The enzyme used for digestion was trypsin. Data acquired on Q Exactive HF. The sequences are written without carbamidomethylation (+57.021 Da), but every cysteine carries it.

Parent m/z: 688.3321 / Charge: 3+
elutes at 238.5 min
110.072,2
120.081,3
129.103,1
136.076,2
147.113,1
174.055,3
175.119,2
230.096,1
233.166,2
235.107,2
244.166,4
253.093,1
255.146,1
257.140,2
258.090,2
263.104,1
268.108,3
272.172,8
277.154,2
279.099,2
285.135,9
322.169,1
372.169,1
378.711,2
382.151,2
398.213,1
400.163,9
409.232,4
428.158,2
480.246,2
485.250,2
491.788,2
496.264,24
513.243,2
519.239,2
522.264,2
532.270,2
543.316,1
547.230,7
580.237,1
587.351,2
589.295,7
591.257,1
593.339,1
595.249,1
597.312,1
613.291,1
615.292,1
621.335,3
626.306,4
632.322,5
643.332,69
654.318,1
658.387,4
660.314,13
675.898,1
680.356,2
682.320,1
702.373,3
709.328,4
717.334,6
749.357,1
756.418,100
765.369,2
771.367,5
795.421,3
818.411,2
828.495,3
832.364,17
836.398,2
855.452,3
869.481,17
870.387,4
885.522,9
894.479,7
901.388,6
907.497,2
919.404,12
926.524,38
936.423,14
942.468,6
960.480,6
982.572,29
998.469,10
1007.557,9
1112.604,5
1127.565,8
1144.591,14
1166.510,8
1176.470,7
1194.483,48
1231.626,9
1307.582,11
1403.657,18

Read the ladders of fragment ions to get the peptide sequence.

The precursor sits at m/z 688.3321 with charge 3+, so the neutral mass is 2061.974 Da.

Series: y; read from: C-terminus; start: water plus a proton (19.018):
y1 175.119: +156.101 = R
y2 272.172: +97.053 = P
y3 409.232: +137.060 = H
y4 496.264: +87.032 = S
y5 643.332: +147.068 = F
y6 756.418: +113.086 = L/I
y8 926.524: +170.106 = tentatively A + V, or G + L/I, order unknown
y 1144.591: +218.067 = tentatively A + M(+15.99), or M + S, order unknown
y 1231.626: +87.035 = S
y 1403.657: +172.031 = tentatively D + G, order unknown
Difference between MH+ and the last y ion: 659.32 = a stretch of undetermined residues

For the b series, read from the N-terminus and start from a proton (1.007):
b2 285.135: +284.128 = tentatively F + H, order unknown
b3 400.163: +115.028 = D
b4 547.230: +147.067 = F
b5 660.314: +113.084 = L/I
b6 717.334: +57.020 = G
b7 832.364: +115.030 = D
b8 919.404: +87.040 = S
b10 1194.483: +275.079 = tentatively M(+15.99) + Q, order unknown
b11 1307.582: +113.099 = L/I

b 1194.483 plus y 926.524 differs from the neutral mass plus two protons by 57.02 = G

From these steps alone: [gap 284.128]DFLGDS[gap 218.067]GLLFSHPR. Leu and Ile weigh the same, so both are written L.

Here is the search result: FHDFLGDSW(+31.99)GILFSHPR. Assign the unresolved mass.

284.128 Da is FH, whose residues add up to 284.127.
218.067 Da is W(+31.99), whose residues add up to 218.069.
Its calculated mass is 2061.970 Da, and the precursor gives 2061.974.

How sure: 90%
Fragment assignments: imm H (110.072), imm F (120.081), y1 (175.119), internal-FS (235.107), internal-HD (253.093), y2-NH3 (255.146), a2 (257.140), internal-DF (263.104), y2 (272.172), b2 (285.135), y5++ (322.169), a3 (372.169), y6++ (378.711), b3-H2O (382.151), b3 (400.163), y3 (409.232), internal-LFSH (485.250), y4 (496.264), internal-HDFL (513.243), a4 (519.239), b4 (547.230), y5-NH3 (626.306), a5 (632.322), y5 (643.332), b5 (660.314), p-H2O+++ (682.320), b6 (717.334), y6 (756.418), b7 (832.364), b8-H2O (901.388), b8 (919.404), y8 (926.524), y9-NH3 (1127.565), y9 (1144.591), b10-H2O (1176.470), b10 (1194.483), y10 (1231.626), b11 (1307.582), y12 (1403.657)